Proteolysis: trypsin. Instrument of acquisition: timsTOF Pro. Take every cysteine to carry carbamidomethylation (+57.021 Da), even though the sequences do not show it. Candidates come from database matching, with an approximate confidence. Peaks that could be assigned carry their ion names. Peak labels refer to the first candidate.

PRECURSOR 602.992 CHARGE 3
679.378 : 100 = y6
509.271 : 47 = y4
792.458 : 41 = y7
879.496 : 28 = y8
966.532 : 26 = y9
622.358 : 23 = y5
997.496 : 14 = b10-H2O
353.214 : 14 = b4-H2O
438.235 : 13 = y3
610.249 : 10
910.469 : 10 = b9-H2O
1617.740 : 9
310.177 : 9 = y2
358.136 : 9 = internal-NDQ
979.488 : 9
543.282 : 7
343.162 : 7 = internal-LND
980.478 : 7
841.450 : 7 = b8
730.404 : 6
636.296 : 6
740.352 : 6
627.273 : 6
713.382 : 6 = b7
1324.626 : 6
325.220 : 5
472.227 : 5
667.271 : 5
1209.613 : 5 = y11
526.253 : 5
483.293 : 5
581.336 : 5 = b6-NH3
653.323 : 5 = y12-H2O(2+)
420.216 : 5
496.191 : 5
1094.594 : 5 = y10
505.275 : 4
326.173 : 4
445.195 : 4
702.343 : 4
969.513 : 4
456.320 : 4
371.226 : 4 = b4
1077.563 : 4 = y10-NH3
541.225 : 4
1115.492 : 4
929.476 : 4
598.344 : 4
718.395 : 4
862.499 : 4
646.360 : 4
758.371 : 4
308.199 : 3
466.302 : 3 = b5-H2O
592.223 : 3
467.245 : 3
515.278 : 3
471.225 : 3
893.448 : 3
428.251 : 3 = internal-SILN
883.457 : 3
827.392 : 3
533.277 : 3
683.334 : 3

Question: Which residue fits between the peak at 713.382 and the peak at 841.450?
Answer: Gap 128.068: glutamine (Q), residue mass 128.059.

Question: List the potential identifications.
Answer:
1. GISILNDQSSLGLAQYK - 99%

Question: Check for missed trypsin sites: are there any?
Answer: No, none.